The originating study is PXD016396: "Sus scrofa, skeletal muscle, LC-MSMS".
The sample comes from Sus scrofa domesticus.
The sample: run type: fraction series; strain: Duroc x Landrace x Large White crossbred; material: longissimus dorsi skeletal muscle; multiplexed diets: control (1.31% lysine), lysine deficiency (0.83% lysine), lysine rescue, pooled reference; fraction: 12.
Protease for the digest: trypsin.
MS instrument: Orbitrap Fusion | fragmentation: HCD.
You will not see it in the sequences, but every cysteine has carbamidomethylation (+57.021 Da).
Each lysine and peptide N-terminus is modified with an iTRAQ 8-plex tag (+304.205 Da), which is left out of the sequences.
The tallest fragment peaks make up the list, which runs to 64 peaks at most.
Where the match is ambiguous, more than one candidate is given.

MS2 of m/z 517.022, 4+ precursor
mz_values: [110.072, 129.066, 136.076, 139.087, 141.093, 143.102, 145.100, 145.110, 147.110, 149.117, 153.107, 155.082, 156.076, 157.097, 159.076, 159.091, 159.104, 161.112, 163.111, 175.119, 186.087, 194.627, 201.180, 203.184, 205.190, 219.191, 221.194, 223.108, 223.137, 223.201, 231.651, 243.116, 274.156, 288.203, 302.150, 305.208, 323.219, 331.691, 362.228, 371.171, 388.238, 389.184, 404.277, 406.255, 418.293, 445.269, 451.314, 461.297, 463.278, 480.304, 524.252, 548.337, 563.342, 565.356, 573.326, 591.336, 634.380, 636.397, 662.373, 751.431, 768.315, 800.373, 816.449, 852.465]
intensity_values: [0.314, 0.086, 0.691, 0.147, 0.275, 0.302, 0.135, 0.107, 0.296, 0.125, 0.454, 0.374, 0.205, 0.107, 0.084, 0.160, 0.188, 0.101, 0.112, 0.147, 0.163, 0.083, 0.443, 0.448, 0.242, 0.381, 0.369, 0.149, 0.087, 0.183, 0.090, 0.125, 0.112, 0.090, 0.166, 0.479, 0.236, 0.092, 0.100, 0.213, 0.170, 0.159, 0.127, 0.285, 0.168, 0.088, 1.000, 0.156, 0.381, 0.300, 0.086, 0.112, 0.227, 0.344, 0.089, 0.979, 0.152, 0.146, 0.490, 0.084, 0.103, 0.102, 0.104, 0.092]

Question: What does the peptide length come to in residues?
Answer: Peptide length = 14 residues.

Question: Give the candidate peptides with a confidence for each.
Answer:
#1 TGQAPGFSYTDANK, 99%

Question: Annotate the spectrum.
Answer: {"136.08": "immonium Y", "302.15": "internal-PGF", "305.21": "cleaved tag", "406.26": "b1", "445.27": "b2-H2O", "451.31": "y1", "463.28": "b2", "548.34": "y2-NH3", "563.34": "a3", "565.36": "y2", "573.33": "b3-H2O", "591.34": "b3", "634.38": "a4", "636.40": "y3", "662.37": "b4", "816.45": "b6", "852.47": "y5"}

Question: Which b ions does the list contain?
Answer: b1, b2, b3, b4 and b6.

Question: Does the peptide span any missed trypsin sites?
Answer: It has none.

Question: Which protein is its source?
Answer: Cytochrome c (CYCS, P62895), residues 41 to 54 (not unique: other genes encoding it, 2).